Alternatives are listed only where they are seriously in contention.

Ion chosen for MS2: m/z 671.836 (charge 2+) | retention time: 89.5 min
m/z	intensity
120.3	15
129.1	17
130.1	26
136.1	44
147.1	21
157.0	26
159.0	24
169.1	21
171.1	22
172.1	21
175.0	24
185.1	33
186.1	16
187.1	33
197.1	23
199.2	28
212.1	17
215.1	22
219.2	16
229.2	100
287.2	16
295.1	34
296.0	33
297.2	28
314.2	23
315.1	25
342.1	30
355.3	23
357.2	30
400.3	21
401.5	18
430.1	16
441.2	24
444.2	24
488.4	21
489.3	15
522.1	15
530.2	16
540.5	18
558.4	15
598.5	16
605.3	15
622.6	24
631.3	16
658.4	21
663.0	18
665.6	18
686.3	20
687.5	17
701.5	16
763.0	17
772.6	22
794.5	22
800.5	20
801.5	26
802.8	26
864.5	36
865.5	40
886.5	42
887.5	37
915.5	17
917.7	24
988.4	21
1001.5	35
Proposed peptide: NAGASAGAVNFHAR
Estimated probability: 50%
Alternative assignments: GNGIDPLDWVEK [15%]; anything else [35%]
Another sequence also explains some of the peaks.
Observed mass: 1341.657 Da
Interpreted peaks (top candidate): y1 +R 175.0, y4 +FHA 530.2, b4 314.2, y1-H2O 157.0, b2-NH3 169.1, a3 215.1, a6 444.2, p-H2O++ 663.0, immonium F 120.3

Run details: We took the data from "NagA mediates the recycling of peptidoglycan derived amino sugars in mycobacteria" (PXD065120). The sample was obtained from Mycolicibacterium smegmatis. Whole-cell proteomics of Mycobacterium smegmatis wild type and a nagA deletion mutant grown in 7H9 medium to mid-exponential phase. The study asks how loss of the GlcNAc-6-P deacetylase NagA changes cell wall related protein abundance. Experimental condition: material: whole cells; medium: Middlebrook 7H9; time: mid-exponential phase (OD600 0.8); genotype: nagA deletion mutant. Digestion: trypsin. Data acquired on Orbitrap Fusion. Fragment masses are of low resolution, good to about 0.5 m/z.